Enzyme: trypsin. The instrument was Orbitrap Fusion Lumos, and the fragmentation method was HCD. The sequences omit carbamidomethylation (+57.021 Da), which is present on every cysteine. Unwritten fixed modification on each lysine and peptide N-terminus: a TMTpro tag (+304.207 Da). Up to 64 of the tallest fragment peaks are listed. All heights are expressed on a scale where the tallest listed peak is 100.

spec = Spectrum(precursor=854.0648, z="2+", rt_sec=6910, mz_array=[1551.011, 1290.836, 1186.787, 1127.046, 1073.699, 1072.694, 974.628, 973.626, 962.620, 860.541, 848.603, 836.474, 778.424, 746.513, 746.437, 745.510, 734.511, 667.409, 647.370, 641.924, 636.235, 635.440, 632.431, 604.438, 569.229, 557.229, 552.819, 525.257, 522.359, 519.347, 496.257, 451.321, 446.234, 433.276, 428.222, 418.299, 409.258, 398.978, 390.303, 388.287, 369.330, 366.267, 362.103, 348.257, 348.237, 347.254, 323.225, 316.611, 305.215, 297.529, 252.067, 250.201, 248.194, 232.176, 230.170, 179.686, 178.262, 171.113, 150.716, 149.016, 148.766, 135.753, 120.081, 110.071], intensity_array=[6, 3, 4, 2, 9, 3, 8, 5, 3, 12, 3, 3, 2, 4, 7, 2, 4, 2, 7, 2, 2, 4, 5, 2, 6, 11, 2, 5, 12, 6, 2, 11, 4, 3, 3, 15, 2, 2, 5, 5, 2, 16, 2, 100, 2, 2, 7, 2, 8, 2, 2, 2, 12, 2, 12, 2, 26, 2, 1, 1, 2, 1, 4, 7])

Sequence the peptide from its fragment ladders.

From precursor m/z 854.0648 and charge 2+, the neutral mass comes to 1706.115 Da.

Here is the y series, read from the C-terminus and starting from water plus a proton (19.018):
y1 451.321: +432.303 = K(+304.21)
y2 522.359: +71.038 = A
y3 635.440: +113.081 = L/I
y4 734.511: +99.071 = V
y6 962.620: +228.109 = a mass that would fit D + L/I, or E + V, or M + P
Difference between MH+ and the last y ion: 744.50 = a gap that this step does not resolve

b ions: N-terminus first, starting mass one proton (1.007):
b1 418.299: +417.292 = L/I with the terminal +304.21
b2 519.347: +101.048 = T
b3 632.431: +113.084 = L/I
b4 745.510: +113.079 = L/I
b5 860.541: +115.031 = D
b6 973.626: +113.085 = L/I
b7 1072.694: +99.068 = V
Final b -> MH+ less water: 616.42 = a gap that this step does not resolve

Peptide: ITLLDIVIAK | calculated mass: 1706.120 Da. Note that the steps do not separate L from I.

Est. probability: 90%
Assigned peaks: {"305.215": "whole tag", "390.303": "a1", "418.299": "b1", "451.321": "y1", "519.347": "b2", "522.359": "y2", "604.438": "a3", "632.431": "b3", "635.440": "y3", "734.511": "y4", "745.510": "b4", "860.541": "b5", "962.620": "y6", "973.626": "b6", "1072.694": "b7"}